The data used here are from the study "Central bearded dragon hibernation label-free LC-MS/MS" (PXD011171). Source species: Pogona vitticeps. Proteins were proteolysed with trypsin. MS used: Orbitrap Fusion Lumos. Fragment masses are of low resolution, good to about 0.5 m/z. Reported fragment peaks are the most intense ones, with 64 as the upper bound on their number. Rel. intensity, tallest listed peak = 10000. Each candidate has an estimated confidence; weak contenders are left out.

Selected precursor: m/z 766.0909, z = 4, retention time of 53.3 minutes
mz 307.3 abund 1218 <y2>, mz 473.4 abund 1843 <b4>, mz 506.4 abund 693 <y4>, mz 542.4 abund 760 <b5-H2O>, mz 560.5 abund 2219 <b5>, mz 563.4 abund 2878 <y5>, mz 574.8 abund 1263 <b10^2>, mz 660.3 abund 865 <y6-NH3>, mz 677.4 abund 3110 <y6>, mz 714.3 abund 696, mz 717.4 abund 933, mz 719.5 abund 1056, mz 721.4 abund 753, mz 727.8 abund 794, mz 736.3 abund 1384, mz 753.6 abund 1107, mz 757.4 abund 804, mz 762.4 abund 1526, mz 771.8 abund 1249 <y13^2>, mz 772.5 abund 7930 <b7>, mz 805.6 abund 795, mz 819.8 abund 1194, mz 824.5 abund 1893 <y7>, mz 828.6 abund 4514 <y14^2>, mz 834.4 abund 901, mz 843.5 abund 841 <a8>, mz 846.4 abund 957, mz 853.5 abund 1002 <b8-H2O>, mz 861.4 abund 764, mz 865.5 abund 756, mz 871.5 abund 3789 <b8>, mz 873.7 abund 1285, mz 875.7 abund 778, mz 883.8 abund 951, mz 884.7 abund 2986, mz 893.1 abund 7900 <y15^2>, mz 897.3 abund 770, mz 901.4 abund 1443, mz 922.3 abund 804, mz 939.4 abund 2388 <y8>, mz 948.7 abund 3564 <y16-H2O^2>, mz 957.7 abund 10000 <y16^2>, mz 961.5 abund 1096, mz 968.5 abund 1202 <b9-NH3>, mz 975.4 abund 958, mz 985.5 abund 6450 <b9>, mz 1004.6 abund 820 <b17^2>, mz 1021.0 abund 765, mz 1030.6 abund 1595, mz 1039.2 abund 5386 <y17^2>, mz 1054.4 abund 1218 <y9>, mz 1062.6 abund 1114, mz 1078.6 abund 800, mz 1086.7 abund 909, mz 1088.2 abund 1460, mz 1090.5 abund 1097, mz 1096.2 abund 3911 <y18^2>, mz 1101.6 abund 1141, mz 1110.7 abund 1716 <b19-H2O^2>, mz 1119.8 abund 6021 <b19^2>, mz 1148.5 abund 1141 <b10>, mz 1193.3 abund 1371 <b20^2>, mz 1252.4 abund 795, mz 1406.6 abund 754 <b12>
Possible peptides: {"KMNVSPDVNYEELARC(cam)TDDFNGAQC(cam)K": 0.99}
Calculated mass: 3060.3376 Da; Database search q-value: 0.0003; Taxon: Pogona vitticeps; Neutral mass: 3060.334 Da; Stretches of unproven order: K1-V4, P6-D7, A14-T17, A23-Q24, C25-K26